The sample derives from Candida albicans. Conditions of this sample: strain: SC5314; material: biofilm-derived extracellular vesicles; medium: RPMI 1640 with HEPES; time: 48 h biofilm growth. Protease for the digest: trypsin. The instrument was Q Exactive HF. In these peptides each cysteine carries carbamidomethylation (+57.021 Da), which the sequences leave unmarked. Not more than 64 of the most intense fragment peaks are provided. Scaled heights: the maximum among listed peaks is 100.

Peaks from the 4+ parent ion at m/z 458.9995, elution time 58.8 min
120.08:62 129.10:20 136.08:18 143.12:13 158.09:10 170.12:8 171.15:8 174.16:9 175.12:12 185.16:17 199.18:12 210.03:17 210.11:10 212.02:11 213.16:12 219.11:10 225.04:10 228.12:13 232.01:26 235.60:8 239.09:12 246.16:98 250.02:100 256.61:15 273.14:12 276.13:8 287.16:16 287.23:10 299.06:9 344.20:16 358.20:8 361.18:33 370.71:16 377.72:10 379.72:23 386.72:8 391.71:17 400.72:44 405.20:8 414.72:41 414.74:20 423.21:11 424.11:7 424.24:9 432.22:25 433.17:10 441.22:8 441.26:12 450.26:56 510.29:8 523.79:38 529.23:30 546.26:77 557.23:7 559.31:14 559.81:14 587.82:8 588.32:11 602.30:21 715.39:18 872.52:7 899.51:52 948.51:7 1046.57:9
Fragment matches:
120.08: F immonium
158.09: y(1)-NH3
175.12: y(1)
219.11: int AF
246.16: y(2)
276.13: int FAG
358.20: b(6)^2
361.18: y(3)
414.74: b(7)^2
432.22: y(4)
441.26: b(8)-H2O^2
450.26: b(8)^2
523.79: b(9)^2
529.23: y(5)-NH3
546.26: y(5)
559.31: b(10)^2
559.81: b(10)^2 isotope
587.82: b(11)^2
588.32: b(11)^2 isotope
602.30: b(5)
715.39: b(6)
899.51: b(8)
1046.57: b(9)
Sequences that fit:
* VDHHILLAFAGLNADAR - 0.99
Chemical formula: C82H129N25O23; Share of listed intensity explained: 50%; Protein match: Proteasome subunit alpha type (PRE6, A0A1D8PSS4); Taxon: Candida albicans; Observed mass: 1831.969 Da